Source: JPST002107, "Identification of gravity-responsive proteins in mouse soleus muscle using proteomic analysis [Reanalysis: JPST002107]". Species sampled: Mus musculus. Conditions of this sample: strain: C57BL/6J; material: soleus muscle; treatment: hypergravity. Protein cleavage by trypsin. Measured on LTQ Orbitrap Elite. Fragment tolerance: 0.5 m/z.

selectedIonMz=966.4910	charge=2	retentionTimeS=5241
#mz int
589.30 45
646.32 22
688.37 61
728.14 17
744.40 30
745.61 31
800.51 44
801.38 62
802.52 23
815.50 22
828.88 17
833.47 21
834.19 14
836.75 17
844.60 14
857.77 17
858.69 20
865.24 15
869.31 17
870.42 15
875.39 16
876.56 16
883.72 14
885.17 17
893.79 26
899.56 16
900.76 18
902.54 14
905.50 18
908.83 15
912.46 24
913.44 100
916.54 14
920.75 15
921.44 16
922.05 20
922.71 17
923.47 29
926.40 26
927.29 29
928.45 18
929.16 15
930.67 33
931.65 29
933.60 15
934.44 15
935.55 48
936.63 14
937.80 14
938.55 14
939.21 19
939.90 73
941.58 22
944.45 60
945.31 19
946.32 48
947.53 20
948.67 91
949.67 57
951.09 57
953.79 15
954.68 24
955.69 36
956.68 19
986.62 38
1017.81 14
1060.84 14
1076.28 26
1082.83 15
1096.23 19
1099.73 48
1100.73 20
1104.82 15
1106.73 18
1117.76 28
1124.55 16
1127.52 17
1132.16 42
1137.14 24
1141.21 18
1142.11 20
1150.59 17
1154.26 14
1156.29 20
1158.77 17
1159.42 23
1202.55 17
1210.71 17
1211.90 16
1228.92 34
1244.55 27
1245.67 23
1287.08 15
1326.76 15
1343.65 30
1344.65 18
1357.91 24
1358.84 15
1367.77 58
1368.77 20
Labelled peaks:
y5 589.30
y6 +V 688.37
y7 +I 801.38
y8 +K(cam) 986.62
y9 +L 1099.73
y12²⁺ +EEE 744.40
y13²⁺ +L 800.51
b8 946.32
b10 +K(cam)I 1244.55
b11 +V 1343.65
y10-H2O 1210.71
y7 isotope 802.52
y9 isotope 1100.73
b10 isotope 1245.67
b11 isotope 1344.65
Candidate peptides: {"C(cam)GDLEEELK(cam)IVTNNLK": "75%", "something else": "25%"}